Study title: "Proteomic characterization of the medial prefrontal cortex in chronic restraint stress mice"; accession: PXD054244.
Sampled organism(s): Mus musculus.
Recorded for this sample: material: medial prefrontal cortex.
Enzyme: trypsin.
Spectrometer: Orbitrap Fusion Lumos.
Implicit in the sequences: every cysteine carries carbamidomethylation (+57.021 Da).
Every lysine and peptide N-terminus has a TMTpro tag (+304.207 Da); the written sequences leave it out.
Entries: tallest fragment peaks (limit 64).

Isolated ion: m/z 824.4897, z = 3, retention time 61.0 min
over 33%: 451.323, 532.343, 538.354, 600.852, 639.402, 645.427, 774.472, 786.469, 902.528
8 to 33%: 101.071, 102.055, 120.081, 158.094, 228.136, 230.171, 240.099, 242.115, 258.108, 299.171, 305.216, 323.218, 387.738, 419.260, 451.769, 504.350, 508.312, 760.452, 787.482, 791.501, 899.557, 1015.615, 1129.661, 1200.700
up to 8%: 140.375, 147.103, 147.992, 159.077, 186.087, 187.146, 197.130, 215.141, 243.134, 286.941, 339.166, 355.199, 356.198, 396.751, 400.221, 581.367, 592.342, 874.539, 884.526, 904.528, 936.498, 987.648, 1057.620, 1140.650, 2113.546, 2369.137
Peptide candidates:
* NILEQINALTGTLFTSK [0.99]
Formula: C99[13C]14H189N23[15N]4O33; Cleavages seen: 14 of 16; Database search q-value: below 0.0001; Species: Mus musculus; Measured neutral mass: 2470.447 Da
Identified fragments: 101.071 (Q immonium), 102.055 (E immonium), 120.081 (F immonium), 158.094 (int NA-28), 159.077 (int TG), 186.087 (int NA), 187.146 (int LT-28), 197.130 (int LT-18), 215.141 (int LT), 228.136 (int IN), 240.099 (int EQ-18), 243.134 (int LE), 258.108 (int EQ), 299.171 (int INA), 305.216 (whole tag), 400.221 (int NALT), 419.260 (b1), 451.323 (y1), 504.350 (a2), 532.343 (b2), 538.354 (y2), 639.402 (y3), 645.427 (b3), 774.472 (b4), 786.469 (y4), 874.539 (a5), 884.526 (b5-18), 899.557 (y5), 902.528 (b5), 1015.615 (b6), 1057.620 (y7), 1129.661 (b7), 1200.700 (b8)